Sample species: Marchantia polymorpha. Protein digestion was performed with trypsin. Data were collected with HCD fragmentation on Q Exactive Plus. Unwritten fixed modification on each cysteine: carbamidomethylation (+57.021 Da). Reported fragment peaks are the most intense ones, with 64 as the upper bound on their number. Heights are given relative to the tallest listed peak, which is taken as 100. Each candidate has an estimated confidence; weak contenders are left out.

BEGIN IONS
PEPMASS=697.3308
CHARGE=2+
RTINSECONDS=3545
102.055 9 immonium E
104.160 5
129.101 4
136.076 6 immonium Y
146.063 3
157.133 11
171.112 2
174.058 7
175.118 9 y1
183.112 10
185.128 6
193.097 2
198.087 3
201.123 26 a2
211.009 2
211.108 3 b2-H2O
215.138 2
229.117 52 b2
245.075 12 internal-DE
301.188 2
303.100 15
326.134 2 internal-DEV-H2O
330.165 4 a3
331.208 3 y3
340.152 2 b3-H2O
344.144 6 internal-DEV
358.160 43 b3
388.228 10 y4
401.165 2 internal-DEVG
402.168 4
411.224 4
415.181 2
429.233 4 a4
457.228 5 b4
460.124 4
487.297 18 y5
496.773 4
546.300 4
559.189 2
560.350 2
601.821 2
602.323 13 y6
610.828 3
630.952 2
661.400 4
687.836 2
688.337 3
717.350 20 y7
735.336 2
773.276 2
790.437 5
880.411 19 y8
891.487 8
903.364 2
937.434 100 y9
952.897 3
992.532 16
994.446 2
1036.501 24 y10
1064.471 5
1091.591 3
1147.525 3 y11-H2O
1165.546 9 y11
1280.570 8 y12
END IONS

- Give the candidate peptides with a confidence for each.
  LDEVGYDDVGGVR
ID confidence: 99%

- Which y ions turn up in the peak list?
  y1, y3, y4, y5, y6, y7, y8, y9, y10, y11 and y12.

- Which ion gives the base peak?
  For m/z 937.434, the assignment is y9: the last 9 residues (GYDDVGGVR), charge 1+.